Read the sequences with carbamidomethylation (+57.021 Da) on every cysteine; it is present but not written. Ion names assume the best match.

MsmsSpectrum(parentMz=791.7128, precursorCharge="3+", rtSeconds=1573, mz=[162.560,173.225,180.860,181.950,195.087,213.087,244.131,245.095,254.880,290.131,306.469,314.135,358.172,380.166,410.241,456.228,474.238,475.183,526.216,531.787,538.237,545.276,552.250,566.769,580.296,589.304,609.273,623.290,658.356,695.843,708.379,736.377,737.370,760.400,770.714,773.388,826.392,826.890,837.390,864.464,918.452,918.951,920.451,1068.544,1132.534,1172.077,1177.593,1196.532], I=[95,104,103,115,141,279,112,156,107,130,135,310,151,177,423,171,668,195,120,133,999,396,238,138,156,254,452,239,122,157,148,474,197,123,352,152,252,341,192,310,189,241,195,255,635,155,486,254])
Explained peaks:
mz,ion
538.24,y4
474.24,y4-CH4SO
1132.53,y10-CH4SO
1177.59,b11
736.38,b7
609.27,y5
545.28,y5-CH4SO
826.89,b15^2+ M+1
864.46,b8
314.14,int. PTD
213.09,int. DP
589.30,b11^2+
1196.53,y10
826.39,b15^2+
918.95,b17^2+ M+1
623.29,b6
552.25,b5
475.18,int. DPDF
920.45,y8-CH4SO
837.39,y7
918.45,b17^2+
380.17,int. NGHA
245.10,int. PM[Oxidation]
580.30,b11-H2O^2+
773.39,y7-CH4SO
358.17,b3
708.38,a7
195.09,int. GH
531.79,b10^2+
658.36,y6-CH4SO
526.22,int. PTDPD
244.13,b2
Ranked matches:
#1 DKNGHALKPTDPDFDIAPM[Oxidation]M[Oxidation]K (very high, 99%)
Theoretical neutral mass: 2372.1141 Da; Backbone bonds with an ion: 12 of 20; Protein: VWFA domain-containing protein (Fjoh_2058, A5FI82); Measured neutral mass: 2372.117 Da; Order taken from the database: D1-K2, G4-H5, P9-T10, P12-F14, P18-K21

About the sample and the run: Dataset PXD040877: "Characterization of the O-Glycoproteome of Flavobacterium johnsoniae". The sample material stems from Flavobacterium johnsoniae UW101. Sample conditions: strain: UW101; extract: SDS-PAGE gel bands, trypsin digest. Proteolytic enzyme: trypsin. Data acquired on Orbitrap Fusion Lumos.